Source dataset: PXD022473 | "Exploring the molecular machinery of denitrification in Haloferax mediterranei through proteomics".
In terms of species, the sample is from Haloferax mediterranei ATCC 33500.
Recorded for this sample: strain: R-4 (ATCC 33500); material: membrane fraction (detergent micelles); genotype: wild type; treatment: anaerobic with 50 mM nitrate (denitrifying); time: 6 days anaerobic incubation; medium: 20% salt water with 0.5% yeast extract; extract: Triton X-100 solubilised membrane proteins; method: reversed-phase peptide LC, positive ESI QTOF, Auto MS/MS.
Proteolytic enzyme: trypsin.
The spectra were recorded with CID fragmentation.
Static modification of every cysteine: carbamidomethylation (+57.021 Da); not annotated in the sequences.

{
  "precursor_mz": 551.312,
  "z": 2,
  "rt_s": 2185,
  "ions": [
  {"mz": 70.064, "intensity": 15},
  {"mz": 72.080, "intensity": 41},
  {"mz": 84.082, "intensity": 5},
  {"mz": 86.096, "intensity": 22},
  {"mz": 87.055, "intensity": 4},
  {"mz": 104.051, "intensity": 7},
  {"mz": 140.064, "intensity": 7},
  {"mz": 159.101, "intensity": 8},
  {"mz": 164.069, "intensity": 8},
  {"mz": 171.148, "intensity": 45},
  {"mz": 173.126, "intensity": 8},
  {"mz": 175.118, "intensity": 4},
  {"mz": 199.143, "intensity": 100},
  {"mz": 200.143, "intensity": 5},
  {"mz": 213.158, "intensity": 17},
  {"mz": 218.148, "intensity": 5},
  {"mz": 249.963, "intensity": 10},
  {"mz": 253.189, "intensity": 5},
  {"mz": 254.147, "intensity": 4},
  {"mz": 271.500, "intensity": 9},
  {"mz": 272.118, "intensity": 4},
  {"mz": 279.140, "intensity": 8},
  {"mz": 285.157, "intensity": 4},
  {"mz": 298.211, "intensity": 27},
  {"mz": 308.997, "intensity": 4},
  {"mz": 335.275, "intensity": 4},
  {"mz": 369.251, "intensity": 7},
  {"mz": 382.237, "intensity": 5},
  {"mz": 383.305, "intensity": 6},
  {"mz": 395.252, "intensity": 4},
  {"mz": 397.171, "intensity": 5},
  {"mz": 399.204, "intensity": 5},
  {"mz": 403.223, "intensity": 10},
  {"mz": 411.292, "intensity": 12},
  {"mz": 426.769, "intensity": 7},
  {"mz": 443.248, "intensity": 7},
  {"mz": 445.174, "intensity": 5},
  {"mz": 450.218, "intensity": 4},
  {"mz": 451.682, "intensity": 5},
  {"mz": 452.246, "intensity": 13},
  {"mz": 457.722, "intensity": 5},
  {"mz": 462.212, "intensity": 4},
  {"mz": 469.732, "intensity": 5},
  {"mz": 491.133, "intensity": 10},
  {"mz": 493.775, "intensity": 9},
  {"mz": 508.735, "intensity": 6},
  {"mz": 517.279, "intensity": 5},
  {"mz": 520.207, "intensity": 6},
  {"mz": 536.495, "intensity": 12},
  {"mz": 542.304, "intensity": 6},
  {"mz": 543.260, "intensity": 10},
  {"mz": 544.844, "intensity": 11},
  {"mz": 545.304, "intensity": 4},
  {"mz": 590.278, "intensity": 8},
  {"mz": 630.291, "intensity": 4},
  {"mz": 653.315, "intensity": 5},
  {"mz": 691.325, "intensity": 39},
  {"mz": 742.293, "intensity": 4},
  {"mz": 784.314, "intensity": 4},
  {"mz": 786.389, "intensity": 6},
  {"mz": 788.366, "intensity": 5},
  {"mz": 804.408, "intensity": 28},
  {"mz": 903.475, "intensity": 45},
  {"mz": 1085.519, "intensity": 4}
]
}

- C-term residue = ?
  Residue: lysine (K).

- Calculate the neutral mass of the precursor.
  1100.609 Da, obtained as 2 × (m/z − 1.00728).

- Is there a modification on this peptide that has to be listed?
  No modification to report.

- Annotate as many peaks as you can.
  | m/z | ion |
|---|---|
| 72.08 | imm. V |
| 84.08 | imm. K-NH3 |
| 86.10 | imm. L/I |
| 171.15 | a2 |
| 199.14 | b2 |
| 213.16 | VL internal |
| 218.15 | y2 |
| 298.21 | b3 |
| 411.29 | b4 |
| 452.25 | y9^2 |
| 462.21 | y4 |
| 542.30 | parent-H2O^2 |
| 590.28 | y6 |
| 691.33 | y7 |
| 786.39 | y8-H2O |
| 804.41 | y8 |
| 903.48 | y9 |

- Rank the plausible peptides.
  VVVLTGADEAK (almost certain, 99%)

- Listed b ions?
  b2, b3 and b4.

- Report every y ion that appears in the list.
  y2, y4, y6, y7, y8 and y9.

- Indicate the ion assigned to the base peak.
  The peak at m/z 199.143 is the ion b2, which here means the first 2 residues (VV), charge 1+.

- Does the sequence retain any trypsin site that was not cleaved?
  Zero missed sites.